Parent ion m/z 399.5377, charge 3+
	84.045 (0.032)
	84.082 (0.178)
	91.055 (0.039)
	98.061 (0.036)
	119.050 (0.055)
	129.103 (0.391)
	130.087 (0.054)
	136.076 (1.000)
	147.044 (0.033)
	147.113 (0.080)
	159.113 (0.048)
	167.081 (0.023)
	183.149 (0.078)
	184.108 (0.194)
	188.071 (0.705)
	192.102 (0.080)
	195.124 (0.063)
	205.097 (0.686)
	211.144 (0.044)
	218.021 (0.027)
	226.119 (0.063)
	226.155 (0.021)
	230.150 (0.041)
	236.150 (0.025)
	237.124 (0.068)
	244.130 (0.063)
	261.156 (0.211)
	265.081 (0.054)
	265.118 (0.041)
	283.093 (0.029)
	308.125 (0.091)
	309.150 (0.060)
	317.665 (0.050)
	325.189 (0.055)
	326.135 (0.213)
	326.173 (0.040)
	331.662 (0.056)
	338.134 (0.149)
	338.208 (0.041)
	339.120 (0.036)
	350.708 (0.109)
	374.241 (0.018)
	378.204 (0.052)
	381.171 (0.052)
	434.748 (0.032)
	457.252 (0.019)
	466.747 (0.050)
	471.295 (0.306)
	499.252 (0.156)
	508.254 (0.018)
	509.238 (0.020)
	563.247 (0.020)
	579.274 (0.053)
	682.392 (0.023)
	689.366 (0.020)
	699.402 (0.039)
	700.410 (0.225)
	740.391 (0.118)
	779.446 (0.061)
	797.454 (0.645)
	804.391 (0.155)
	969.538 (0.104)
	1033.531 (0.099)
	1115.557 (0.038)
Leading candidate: YTKDAM[Oxidation]PINK
Probability: 99%
PTMs: oxidation on M6
Bond coverage: 9 of 9
Protein match: ATP-dependent zinc metalloprotease YME1L1 (YME1L1, Q96TA2)
Location: 609-618
Order taken from the database: none
Peaks accounted for: [(84.082, "imm(K-NH3)"), (129.103, "y_1-H2O"), (130.087, "y_1-NH3"), (136.076, "imm(Y)"), (147.113, "y_1"), (236.150, "y_4^2"), (237.124, "a_2"), (244.130, "y_2-NH3"), (261.156, "y_2"), (265.118, "b_2"), (325.189, "int PIN"), (374.241, "y_3"), (378.204, "precursor-CH4SO^3"), (434.748, "y_8-CH4SO^2"), (466.747, "y_8^2"), (471.295, "y_4"), (579.274, "b_5"), (689.366, "y_6"), (740.391, "y_7-CH4SO"), (804.391, "y_7"), (969.538, "y_9-CH4SO"), (1033.531, "y_9")]

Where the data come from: Organism: Homo sapiens. Sample conditions: extract: MHC class I immunoprecipitated peptides. The workflow contained no protease digestion step. Instrument used: orbitrap.